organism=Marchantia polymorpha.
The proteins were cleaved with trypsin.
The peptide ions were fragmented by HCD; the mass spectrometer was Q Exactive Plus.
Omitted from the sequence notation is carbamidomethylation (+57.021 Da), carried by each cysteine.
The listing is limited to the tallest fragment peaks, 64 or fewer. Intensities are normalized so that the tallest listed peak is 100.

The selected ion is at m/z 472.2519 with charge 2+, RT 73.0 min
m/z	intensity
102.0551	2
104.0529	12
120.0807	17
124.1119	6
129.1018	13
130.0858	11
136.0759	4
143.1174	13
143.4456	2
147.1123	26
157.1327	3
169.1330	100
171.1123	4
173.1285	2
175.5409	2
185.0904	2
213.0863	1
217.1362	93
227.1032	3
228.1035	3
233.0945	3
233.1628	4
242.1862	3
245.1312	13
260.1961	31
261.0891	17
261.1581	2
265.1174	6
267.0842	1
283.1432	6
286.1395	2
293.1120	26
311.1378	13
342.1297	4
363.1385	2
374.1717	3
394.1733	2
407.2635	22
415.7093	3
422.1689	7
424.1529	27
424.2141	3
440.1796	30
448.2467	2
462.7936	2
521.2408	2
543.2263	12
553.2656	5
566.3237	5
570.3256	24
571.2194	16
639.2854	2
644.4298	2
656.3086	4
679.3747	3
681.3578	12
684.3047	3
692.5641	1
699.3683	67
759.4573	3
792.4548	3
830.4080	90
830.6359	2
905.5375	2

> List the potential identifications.
IMEYFIK
How sure: 0.99

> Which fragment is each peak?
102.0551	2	immonium E
104.0529	12	immonium M
120.0807	17	immonium F
124.1119	6	?
129.1018	13	y1-H2O
130.0858	11	y1-NH3
136.0759	4	immonium Y
143.1174	13	?
143.4456	2	?
147.1123	26	y1
157.1327	3	?
169.1330	100	?
171.1123	4	?
173.1285	2	?
175.5409	2	?
185.0904	2	?
213.0863	1	?
217.1362	93	a2
227.1032	3	?
228.1035	3	?
233.0945	3	int ME-CO
233.1628	4	int FI-CO
242.1862	3	y2-H2O
245.1312	13	b2
260.1961	31	y2
261.0891	17	int ME
261.1581	2	int FI
265.1174	6	int EY-CO
267.0842	1	?
283.1432	6	int YF-CO
286.1395	2	?
293.1120	26	int EY
311.1378	13	int YF
342.1297	4	?
363.1385	2	?
374.1717	3	b3
394.1733	2	?
407.2635	22	y3
415.7093	3	y6(2+)
422.1689	7	int EYF-H2O
424.1529	27	int MEY
424.2141	3	?
440.1796	30	int EYF
448.2467	2	?
462.7936	2	?
521.2408	2	?
543.2263	12	?
553.2656	5	int EYFI
566.3237	5	?
570.3256	24	y4
571.2194	16	int MEYF
639.2854	2	?
644.4298	2	?
656.3086	4	a5
679.3747	3	?
681.3578	12	y5-H2O
684.3047	3	b5
692.5641	1	?
699.3683	67	y5
759.4573	3	?
792.4548	3	?
830.4080	90	y6
830.6359	2	?
905.5375	2	?

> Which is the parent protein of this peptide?
Uncharacterized protein (AXG93_4324s1140, A0A176VZV9), residues 263 to 269.